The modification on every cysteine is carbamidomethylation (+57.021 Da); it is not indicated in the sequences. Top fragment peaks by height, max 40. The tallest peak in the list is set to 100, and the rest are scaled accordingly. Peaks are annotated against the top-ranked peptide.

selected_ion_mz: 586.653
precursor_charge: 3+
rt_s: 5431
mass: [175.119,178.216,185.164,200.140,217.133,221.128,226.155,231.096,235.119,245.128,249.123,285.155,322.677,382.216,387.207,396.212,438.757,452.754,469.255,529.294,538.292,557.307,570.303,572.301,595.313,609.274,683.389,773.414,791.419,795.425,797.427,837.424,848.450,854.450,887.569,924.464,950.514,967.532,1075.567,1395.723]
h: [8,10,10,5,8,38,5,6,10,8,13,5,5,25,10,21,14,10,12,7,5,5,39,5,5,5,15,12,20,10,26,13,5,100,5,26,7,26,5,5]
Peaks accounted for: 175.119 y1+ +R, 469.255 y3+ +FF, 570.303 y4+ +T, 683.389 y5+ +L, 797.427 y6+ +N, 854.450 y7+ +G, 967.532 y8+ +I, 235.119 b2+ +HP, 322.677 b6++, 791.419 b7+ +F, 396.212 b7++, 452.754 b8++ +I, 1075.567 b10+ +GN, 538.292 b10++, 837.424 y7-NH3+, 950.514 y8-NH3+, 773.414 b7-H2O+, 387.207 b7-H2O++, 217.133 internal PF-CO, 221.128 internal TF-CO, 226.155 internal PK, 245.128 internal PF, 249.123 internal TF, 285.155 internal IGN
Best hit: HPKPSPFIGNLTFFR [99%]
Elemental formula: C85H124N22O19; Theoretical neutral mass: 1756.9413 Da; Share of listed intensity explained: 74%; Backbone bonds with an ion: 9 of 14; Protein match: Thromboxane-A synthase (TBXAS1, P24557); Location: 46-60; Neutral mass: 1756.937 Da

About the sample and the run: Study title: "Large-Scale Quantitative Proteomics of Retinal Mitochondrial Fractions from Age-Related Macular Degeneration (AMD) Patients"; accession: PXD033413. This sample is of Homo sapiens origin. Conditions of this sample: material: retinal pigment epithelium, organelle-enriched fraction; clinical group: early AMD (Minnesota Grading System stage 2). enzyme=trypsin. Spectrometer: Orbitrap Fusion Lumos.